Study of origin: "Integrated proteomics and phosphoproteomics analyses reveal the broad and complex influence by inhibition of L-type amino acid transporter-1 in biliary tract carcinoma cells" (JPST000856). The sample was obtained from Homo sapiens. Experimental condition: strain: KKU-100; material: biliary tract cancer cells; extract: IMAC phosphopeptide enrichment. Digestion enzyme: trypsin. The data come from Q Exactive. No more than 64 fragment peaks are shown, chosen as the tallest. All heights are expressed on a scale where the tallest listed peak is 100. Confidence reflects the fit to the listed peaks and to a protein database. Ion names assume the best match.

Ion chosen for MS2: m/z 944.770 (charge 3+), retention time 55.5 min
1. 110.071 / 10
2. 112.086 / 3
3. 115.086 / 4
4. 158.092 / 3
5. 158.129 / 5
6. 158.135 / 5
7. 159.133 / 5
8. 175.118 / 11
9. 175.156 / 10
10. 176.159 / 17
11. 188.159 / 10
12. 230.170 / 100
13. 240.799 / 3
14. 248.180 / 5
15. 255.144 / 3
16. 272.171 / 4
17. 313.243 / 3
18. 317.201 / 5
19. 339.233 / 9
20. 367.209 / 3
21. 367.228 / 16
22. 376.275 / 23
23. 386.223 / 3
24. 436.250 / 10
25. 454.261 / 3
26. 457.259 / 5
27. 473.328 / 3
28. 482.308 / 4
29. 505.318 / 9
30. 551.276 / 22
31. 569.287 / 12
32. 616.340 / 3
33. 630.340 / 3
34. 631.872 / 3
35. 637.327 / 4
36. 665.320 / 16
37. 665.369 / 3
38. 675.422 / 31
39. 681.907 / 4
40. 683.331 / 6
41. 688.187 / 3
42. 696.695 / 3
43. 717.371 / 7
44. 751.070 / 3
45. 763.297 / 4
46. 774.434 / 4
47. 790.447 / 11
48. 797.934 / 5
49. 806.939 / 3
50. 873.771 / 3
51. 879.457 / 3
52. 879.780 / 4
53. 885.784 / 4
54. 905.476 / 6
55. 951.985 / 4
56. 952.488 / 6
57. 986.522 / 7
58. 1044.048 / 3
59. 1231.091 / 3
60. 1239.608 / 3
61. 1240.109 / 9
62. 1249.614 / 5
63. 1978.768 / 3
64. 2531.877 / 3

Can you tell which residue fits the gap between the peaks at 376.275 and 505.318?
Peak-to-peak difference 129.043; matches glutamate (E), residue mass 129.043.

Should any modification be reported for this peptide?
Yes, this peptide has a TMT 6/10/11-plex tag on the N-terminus, phosphorylation on S2, phosphorylation on S6, a TMT 6/10/11-plex tag on K12 and a TMT 6/10/11-plex tag on K18.

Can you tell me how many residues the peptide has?
18 residues.

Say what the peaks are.
230.170: tag ion | 675.422: y4 | 376.275: y1 | 551.276: b3-H3PO4 | 665.320: b4-H3PO4 | 367.228: b1 | 790.447: y5 | 110.071: imm(H) | 436.250: b2-H3PO4 | 339.233: a1 | 505.318: y2 | 986.522: y14-H3PO4++ | 905.476: y6 | 774.434: y10++ | 763.297: b4 | 631.872: y7++

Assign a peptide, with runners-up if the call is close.
(+229.16)-HS(+79.97)DNPS(+79.97)EEGEVK(+229.16)DDGLEK(+229.16) (almost certain, 99%)

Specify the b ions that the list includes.
b1 and b4.

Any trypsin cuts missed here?
The sequence shows 1: after K12.

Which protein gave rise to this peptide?
Chromodomain-helicase-DNA-binding protein 2 (CHD2, O14647), residues 1368 to 1385.